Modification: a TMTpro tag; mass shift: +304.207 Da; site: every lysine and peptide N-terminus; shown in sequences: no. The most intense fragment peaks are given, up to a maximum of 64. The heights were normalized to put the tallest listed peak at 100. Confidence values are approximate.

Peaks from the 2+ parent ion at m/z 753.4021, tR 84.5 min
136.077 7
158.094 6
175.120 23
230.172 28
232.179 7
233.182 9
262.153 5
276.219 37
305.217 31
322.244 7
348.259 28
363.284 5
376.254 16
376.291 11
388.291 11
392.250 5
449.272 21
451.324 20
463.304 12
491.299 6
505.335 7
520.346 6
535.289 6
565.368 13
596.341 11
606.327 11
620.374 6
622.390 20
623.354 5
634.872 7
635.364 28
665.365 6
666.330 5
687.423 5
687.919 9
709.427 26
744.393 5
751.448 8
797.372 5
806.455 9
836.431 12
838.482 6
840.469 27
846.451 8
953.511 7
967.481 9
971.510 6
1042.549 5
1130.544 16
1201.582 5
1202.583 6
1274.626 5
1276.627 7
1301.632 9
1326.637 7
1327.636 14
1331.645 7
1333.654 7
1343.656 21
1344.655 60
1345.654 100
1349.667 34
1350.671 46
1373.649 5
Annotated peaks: 175.120 -> y1; 262.153 -> y2; 535.289 -> y5; 666.330 -> y6; 797.372 -> y7; 967.481 -> y9; 1130.544 -> y10; 376.254 -> b1; 596.341 -> b3; 709.427 -> b4; 840.469 -> b5; 971.510 -> b6; 1042.549 -> b7; 158.094 -> y1-NH3; 348.259 -> a1; 744.393 -> precursor-H2O 2+; 136.077 -> imm(Y); 305.217 -> whole tag
Candidate: AYGLMMATTSR
Probability correct: 99%
Other contenders: none found
Molecular formula: C58[13C]7H109N15[15N]2O19S2; Calculated mass: 1504.7703 Da; Precursor mass error: +12.9 ppm; Bonds covered: 9 of 10; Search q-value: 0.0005; Neutral mass: 1504.790 Da

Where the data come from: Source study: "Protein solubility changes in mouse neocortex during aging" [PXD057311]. The sample was prepared from Mus musculus. The sample: run type: fraction series; material: neocortex; fraction: basic pH fraction 20. The proteins were cleaved with trypsin. Fragment spectra were generated by HCD and measured on Orbitrap Exploris 480.